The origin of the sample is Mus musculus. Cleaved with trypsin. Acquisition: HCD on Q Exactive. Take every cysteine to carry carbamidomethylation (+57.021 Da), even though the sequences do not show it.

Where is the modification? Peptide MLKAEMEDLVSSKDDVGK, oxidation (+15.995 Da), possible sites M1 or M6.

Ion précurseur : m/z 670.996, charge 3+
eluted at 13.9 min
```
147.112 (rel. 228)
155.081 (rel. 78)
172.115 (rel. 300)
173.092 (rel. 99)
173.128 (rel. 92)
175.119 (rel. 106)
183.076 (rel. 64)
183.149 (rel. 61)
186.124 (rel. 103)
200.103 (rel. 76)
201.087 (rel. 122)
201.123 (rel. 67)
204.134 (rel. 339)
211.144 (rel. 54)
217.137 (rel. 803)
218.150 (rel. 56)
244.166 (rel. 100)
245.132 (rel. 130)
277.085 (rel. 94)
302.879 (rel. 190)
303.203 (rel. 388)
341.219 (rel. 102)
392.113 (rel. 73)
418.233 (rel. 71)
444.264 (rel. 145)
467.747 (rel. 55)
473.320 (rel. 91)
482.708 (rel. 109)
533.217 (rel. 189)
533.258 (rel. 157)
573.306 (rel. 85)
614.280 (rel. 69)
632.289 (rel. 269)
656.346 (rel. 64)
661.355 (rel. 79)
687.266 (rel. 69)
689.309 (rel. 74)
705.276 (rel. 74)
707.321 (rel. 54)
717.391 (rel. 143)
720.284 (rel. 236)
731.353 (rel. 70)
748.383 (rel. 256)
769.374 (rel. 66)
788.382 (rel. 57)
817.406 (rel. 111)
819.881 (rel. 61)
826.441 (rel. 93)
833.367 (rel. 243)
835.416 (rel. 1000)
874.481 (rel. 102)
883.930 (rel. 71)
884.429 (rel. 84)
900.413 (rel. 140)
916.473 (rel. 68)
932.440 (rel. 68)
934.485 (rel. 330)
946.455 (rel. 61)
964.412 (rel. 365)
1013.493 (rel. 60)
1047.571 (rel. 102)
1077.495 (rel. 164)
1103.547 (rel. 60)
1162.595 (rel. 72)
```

The site is M6, and the peptide is written MLKAEM(ox)EDLVSSKDDVGK. ion(s): b2 at 245.132, b4 at 444.264 and b5 at 573.306 | fits: M6 | does not fit: M1.

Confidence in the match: 0.99
Marked peaks: 147.112: y1, 173.092: int(AE-CO), 183.076: int(AE-H2O), 186.124: y2-H2O, 201.087: int(AE), 204.134: y2, 217.137: a2, 245.132: b2, 277.085: int(EM(ox)), 303.203: y3, 392.113: int(M(ox)ED), 418.233: y4, 444.264: b4, 467.747: y9^2, 482.708: b8^2, 533.258: y5, 573.306: b5, 656.346: b6-CH4SO, 661.355: y6, 731.353: y7-NH3, 748.383: y7, 817.406: y8-H2O, 819.881: y15^2, 835.416: y8, 883.930: y16^2, 884.429: y16^2+i, 900.413: b8-CH4SO, 916.473: y9-H2O, 934.485: y9, 964.412: b8, 1013.493: b9-CH4SO, 1047.571: y10, 1077.495: b9, 1162.595: y11